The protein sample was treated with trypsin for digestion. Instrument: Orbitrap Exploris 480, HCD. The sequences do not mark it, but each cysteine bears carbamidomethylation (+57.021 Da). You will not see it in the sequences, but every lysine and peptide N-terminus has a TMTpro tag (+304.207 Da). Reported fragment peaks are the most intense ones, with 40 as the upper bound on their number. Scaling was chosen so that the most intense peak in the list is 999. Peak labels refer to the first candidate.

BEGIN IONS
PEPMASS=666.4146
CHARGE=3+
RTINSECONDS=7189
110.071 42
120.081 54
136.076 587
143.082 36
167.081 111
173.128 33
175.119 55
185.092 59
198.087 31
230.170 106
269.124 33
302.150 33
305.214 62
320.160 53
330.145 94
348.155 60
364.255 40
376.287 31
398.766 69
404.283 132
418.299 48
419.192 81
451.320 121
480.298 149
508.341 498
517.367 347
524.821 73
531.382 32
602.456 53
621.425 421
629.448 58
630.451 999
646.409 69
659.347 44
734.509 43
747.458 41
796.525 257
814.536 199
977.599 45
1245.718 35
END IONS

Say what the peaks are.
630.451	b3
136.076	imm(Y)
508.341	y2
621.425	y3
517.367	b2
796.525	b5-H2O
814.536	b5
404.283	b1
451.320	y1
167.081	internal PS-H2O
330.145	internal PSY-H2O
419.192	internal PSYA
305.214	whole tag
348.155	internal PSY
185.092	internal PS
602.456	a3
977.599	b6
734.509	y4
143.082	internal AA
1245.718	b10-H2O
376.287	a1

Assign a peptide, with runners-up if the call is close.
VLIPSYAAGSIIGK
Chance of being right: 0.99
Runners-up: nothing close

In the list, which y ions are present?
y1, y2, y3 and y4.

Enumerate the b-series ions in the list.
b1, b2, b3, b5 and b6.